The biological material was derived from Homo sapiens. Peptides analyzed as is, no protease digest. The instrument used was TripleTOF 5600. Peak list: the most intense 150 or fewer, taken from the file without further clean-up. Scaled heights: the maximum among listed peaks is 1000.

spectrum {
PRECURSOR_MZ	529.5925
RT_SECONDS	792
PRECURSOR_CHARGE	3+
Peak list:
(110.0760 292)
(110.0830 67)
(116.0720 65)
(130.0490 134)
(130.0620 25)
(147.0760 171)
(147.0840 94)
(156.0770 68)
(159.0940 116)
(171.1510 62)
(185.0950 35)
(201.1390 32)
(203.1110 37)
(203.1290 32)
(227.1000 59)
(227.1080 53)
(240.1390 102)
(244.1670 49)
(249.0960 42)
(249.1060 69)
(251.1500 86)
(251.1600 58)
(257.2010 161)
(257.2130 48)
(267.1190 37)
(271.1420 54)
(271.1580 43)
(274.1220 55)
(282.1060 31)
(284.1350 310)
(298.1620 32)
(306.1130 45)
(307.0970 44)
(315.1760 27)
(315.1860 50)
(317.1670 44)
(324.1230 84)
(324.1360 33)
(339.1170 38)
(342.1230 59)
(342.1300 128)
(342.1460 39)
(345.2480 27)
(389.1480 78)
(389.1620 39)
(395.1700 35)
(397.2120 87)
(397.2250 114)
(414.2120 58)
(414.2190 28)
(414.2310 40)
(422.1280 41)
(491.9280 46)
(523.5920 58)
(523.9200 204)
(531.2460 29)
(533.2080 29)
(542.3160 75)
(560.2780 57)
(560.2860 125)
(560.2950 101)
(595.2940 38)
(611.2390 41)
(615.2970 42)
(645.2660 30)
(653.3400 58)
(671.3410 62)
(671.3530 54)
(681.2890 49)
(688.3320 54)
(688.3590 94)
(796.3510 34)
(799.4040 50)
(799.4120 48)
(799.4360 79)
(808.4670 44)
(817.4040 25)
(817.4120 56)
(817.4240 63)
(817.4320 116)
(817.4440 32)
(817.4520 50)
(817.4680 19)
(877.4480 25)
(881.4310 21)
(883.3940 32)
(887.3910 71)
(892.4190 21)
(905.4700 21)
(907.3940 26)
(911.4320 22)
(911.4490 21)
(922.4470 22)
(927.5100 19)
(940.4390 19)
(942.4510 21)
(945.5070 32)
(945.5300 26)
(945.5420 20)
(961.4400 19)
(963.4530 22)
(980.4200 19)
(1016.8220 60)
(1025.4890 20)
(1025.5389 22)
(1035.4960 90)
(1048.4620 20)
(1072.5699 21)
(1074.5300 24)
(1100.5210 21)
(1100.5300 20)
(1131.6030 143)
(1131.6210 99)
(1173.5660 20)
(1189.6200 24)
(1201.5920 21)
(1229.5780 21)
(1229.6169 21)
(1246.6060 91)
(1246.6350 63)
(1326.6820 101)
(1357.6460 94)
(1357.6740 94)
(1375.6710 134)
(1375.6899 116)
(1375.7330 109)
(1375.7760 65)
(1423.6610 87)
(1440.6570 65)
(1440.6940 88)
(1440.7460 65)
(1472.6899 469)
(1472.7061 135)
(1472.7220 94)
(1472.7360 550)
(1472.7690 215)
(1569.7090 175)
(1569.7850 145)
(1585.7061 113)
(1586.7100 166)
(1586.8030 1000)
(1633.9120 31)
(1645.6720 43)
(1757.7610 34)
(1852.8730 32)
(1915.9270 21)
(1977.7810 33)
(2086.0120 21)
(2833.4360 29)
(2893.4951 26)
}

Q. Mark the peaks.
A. 147.0760: y1, 284.1350: y2, 397.2250: y3, 560.2860: y4, 817.4240: y6, 945.5300: y7, 1131.6030: y8, 1246.6350: y9, 1375.6710: y10, 688.3320: y10++, 1472.7220: y11, 1440.6940: b11, 130.0490: y1-NH3, 671.3530: y5-NH3, 799.4120: y6-H2O, 927.5100: y7-H2O, 1229.6169: y9-NH3, 615.2970: y9-NH3++, 1357.6460: y10-H2O, 324.1230: b3-NH3, 1423.6610: b11-NH3, 523.5920: parent-H2O+++, 523.9200: parent-NH3+++, 342.1300: internal-PED, 414.2120: internal-YIH, 159.0940: imm W

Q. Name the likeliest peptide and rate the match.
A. NPEDWKEKYIHQ
Confidence: 99%

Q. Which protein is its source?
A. Procollagen-lysine,2-oxoglutarate 5-dioxygenase 1 (PLOD1, Q02809), residues 526 to 537.